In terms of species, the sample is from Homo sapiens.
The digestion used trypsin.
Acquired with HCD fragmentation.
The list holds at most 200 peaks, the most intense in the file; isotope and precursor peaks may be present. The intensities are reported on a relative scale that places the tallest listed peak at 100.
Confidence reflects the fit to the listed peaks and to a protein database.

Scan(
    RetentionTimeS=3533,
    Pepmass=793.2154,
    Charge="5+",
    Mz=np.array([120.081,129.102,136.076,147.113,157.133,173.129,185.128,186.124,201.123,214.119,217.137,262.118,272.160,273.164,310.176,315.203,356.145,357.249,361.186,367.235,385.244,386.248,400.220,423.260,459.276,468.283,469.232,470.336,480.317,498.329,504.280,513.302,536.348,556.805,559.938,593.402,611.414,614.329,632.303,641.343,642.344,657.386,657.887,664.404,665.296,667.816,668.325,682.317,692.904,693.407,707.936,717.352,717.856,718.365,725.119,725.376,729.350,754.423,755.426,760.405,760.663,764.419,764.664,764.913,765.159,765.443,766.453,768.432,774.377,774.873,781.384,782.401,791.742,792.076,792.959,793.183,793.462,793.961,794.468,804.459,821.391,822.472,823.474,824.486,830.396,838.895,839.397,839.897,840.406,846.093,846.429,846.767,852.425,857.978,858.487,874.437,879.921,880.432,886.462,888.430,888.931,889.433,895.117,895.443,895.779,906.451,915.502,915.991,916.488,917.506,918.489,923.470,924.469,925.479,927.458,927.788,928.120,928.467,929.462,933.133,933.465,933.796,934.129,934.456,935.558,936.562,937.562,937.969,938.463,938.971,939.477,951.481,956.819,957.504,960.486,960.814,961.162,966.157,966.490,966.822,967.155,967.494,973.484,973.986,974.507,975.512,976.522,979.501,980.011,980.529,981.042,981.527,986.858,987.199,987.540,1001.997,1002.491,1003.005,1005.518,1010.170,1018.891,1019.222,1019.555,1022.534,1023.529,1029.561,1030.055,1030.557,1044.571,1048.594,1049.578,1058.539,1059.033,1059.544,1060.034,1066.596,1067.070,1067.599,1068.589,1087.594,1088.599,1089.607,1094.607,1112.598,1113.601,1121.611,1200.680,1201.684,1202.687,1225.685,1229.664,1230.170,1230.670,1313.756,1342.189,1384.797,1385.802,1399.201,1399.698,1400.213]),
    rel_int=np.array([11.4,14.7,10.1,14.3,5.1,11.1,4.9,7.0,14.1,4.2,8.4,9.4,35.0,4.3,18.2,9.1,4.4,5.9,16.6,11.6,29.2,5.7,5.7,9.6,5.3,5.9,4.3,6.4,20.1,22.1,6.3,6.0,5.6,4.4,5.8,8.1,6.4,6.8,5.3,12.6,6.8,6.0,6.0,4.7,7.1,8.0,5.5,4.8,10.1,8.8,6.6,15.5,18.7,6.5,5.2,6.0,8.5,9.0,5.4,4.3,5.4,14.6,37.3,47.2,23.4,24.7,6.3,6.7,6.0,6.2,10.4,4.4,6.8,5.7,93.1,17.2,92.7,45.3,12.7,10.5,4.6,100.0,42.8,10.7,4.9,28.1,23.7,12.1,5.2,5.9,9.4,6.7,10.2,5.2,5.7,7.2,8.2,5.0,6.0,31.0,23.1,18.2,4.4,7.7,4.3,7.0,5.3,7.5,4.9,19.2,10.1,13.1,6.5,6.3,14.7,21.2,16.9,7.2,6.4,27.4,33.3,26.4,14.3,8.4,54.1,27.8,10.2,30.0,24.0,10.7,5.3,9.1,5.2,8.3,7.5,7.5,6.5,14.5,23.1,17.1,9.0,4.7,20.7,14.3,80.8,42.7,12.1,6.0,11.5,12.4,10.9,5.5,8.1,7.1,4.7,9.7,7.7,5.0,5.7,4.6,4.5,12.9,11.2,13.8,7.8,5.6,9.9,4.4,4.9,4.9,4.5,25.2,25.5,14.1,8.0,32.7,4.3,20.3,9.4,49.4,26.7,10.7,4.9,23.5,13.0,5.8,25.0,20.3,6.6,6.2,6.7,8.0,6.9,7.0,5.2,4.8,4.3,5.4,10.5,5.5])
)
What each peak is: 822.472 y7+ | 935.558 y8+ | 823.474 y7+ 13C | 272.160 internal LGT | 933.465 b25+++ 13C | 1066.596 y9+ | 888.430 b16++ | 937.969 b17++ | 838.895 b15++ | 936.562 y8+ 13C | 933.133 b25+++ | 933.796 b25+++ 13C2 | 1059.033 b20++ 13C | 1058.539 b20++ | 765.443 y6+ | 938.463 b17++ 13C | 839.397 b15++ 13C | 888.931 b16++ 13C | 966.490 b26+++ 13C | 973.484 b18++ | 1067.599 y9+ 13C | 717.856 b13++ 13C | 310.176 y2+ | 889.433 b16++ 13C2 | 966.822 b26+++ 13C2 | 361.186 internal FNV | 717.352 b13++ | 129.102 y1-H2O+ | 966.157 b26+++ | 973.986 b18++ 13C | 934.129 b25+++ 13C3 | 147.113 y1+ | 980.529 y16++ | 839.897 b15++ 13C2 | 120.081 immonium F | 938.971 b17++ 13C2 | 1399.698 b25++ 13C | 804.459 y7-H2O+ | 937.562 y8+ 13C2 | 136.076 immonium Y | 1001.997 b19++ | 423.260 y3+ | 846.429 b23+++ 13C | 967.155 b26+++ 13C3 | 729.350 b7+ | 879.921 b16-NH3++ | 667.816 b12++ | 1002.491 b19++ 13C | 614.329 b6+ | 846.767 b23+++ 13C2 | 766.453 y6+ 13C | 774.873 b14++ 13C | 774.377 b14++ | 468.283 y8++ | 846.093 b23+++ | 400.220 internal LGTQ | 536.348 y4+ | 1399.201 b25++ | 939.477 b17++ 13C3 | 459.276 y8-H2O++ | 632.303 b11++ | 840.406 b15++ 13C3 | 1044.571 y18++ | 1048.594 y9-H2O+ | 664.404 y5+ | 1049.578 y9-NH3+ | 895.117 b24+++ | 273.164 internal LGT 13C
Top hit: KSQGNVDNKEYAVNEVVAGIKEYFNVMLGTQLLYK
Conf.: very high
Elemental formula: C178H281N45O55S
Cleavages seen: 24 of 34
Order not shown by the fragments: K1-V6, N8-Y11, K21-Y23